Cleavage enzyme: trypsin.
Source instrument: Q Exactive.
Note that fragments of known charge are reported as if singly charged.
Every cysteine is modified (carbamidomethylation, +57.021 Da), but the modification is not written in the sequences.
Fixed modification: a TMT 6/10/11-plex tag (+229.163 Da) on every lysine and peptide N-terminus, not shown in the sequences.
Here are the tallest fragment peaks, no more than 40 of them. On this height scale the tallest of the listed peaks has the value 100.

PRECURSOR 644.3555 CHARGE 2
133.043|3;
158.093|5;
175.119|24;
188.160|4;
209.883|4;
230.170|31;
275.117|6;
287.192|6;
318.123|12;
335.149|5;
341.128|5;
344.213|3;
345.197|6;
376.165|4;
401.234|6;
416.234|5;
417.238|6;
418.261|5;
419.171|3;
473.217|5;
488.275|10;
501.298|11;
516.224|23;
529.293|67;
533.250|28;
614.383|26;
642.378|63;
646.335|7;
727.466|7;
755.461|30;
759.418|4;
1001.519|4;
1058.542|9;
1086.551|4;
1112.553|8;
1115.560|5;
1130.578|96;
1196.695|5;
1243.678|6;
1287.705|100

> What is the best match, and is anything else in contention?
GGGQIIPTCR
Reliability: firm, 99%
Close rivals: nothing close

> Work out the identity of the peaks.
precursor = 1287.705, b4 = 529.293, b5 = 642.378, whole tag = 230.170, b6 = 755.461, y4 = 533.250, a5 = 614.383, y1 = 175.119, y4-NH3 = 516.224, y2-NH3 = 318.123, a4 = 501.298, a6 = 727.466, y5 = 646.335, b1 = 287.192, b3 = 401.234, y1-NH3 = 158.093, y2 = 335.149, y6 = 759.418, y9 = 1001.519, b2 = 344.213, y3-NH3 = 419.171, Imm-C(cam) = 133.043

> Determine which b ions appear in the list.
b1, b2, b3, b4, b5 and b6.

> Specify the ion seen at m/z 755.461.
At m/z 755.461 the ion is b6, which denotes the first 6 residues (GGGQII), charge 1+.

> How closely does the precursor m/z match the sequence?
Calculation gives m/z 644.3557, hence an error of -0.3 ppm.